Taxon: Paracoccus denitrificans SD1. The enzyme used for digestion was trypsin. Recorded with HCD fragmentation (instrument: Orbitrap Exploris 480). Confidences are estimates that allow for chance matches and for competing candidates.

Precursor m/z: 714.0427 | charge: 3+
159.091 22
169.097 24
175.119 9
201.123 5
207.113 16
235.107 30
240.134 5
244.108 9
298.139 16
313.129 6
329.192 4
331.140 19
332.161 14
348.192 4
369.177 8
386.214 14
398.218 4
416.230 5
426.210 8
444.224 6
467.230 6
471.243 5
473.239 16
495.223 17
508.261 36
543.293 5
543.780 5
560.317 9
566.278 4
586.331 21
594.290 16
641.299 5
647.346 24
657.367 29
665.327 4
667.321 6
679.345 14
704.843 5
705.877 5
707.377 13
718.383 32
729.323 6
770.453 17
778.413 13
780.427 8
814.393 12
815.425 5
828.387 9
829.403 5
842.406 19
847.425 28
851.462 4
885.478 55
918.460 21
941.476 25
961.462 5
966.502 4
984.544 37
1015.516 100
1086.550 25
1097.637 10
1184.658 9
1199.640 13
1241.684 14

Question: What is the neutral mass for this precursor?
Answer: That works out to 2139.106 Da: (m/z − 1.00728) × 3.

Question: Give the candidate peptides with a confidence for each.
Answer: YALPAYYVIAPAEASSNLAR
Confidence: 99%

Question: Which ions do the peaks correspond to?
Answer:
- 169.10: int PA
- 175.12: y1
- 207.11: a2
- 235.11: b2
- 240.13: int APA
- 298.14: int PAE
- 332.16: int PAY
- 348.19: b3
- 369.18: int APAE
- 495.22: int PAYY
- 508.26: y10^2+
- 543.29: y5-NH3
- 543.78: y11^2+
- 560.32: y5
- 594.29: int PAYYV
- 647.35: y6
- 679.35: b6
- 707.38: int PAYYVI
- 718.38: y7
- 842.41: b7
- 847.43: y8
- 918.46: y9
- 941.48: b8
- 1015.52: y10
- 1086.55: y11
- 1199.64: y12

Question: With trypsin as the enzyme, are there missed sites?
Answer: The peptide contains none.